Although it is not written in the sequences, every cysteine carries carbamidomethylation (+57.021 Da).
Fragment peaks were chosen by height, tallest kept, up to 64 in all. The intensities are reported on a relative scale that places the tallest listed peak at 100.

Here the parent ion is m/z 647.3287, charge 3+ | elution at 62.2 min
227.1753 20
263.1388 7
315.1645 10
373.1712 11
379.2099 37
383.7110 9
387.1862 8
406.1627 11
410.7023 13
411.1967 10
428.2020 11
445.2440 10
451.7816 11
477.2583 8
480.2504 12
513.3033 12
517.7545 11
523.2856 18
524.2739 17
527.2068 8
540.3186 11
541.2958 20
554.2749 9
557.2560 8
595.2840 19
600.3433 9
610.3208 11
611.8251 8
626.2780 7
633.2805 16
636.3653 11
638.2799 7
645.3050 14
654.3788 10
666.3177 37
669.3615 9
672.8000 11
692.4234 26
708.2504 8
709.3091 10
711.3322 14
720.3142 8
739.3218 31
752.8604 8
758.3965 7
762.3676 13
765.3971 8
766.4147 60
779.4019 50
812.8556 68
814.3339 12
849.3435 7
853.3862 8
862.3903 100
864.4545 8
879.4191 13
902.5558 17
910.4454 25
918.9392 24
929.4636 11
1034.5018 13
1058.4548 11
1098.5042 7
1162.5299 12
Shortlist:
  QAVELLQDNYPEFVFK	probable, 90%
Calculated mass: 1938.9727 Da
Precursor mass error: -4.4 ppm
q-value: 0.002
Measured neutral mass: 1938.964 Da
Order not shown by the fragments: Q1-L5, Q7-Y10, F13-K16
Identified fragments: y4 540.3186; y5 669.3615; y6 766.4147; y6^2 383.7110; b5 541.2958; b6 654.3788; b5-H2O 523.2856; b5-NH3 524.2739; a5 513.3033

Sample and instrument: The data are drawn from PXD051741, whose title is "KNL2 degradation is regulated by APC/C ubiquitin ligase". This one is from Arabidopsis thaliana. Conditions of this sample: extract: IgG bead affinity purification, in-gel tryptic digest. Protease for the digest: trypsin. Measurements were performed with maXis as the instrument.